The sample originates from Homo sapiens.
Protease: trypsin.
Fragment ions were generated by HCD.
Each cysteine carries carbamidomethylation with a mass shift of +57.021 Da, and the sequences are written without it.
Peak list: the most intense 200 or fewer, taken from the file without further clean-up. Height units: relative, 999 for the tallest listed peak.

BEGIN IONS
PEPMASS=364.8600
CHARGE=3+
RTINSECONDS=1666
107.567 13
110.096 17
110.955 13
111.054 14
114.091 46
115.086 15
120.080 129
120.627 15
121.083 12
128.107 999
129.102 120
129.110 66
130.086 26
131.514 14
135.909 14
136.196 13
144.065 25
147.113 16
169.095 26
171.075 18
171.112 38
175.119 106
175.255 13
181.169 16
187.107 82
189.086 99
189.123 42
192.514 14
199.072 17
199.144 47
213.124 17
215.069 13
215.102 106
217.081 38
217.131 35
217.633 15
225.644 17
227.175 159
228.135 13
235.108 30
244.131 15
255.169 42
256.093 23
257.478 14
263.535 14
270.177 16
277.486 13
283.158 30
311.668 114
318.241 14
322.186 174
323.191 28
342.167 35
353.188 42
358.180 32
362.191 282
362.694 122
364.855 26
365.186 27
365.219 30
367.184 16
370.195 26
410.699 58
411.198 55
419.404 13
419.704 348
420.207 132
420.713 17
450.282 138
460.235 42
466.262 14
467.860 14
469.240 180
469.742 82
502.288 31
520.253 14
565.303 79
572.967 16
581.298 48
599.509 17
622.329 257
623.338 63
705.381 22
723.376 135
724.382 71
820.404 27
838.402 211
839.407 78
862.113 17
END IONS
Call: [Acetyl]-LVDTGDKFR (99%)
Molecular formula: C48H77N13O16 | Matched intensity: 80% | Cleavages seen: 8 of 8 | Protein match: Spectrin beta chain, non-erythrocytic 1 (SPTBN1, Q01082) | Location: 1907-1915 | Species: Homo sapiens | Order not shown by the fragments: none
Assigned peaks: {"175.12": "y1", "322.19": "y2", "450.28": "y3", "225.64": "y3^2", "565.30": "y4", "283.16": "y4^2", "622.33": "y5", "311.67": "y5^2", "723.38": "y6", "362.19": "y6^2", "838.40": "y7", "419.70": "y7^2", "469.24": "y8^2", "255.17": "b2", "370.20": "b3", "217.13": "y3-NH3^2", "353.19": "y6-H2O^2", "410.70": "y7-H2O^2", "460.24": "y8-H2O^2", "128.11": "a1", "227.18": "a2", "187.11": "internal VD-CO", "189.09": "internal DT-CO", "199.07": "internal DT-H2O", "215.10": "internal VD", "217.08": "internal DT", "244.13": "internal DK", "120.08": "imm. F", "121.08": "imm. F iso1", "129.11": "a1 iso1", "217.63": "y3-NH3^2 iso1", "323.19": "y2 iso1", "362.69": "y6^2 iso1", "411.20": "y7-H2O^2 iso1", "420.21": "y7^2 iso1", "420.71": "y7^2 iso2", "469.74": "y8^2 iso1", "623.34": "y5 iso1", "724.38": "y6 iso1", "839.41": "y7 iso1"}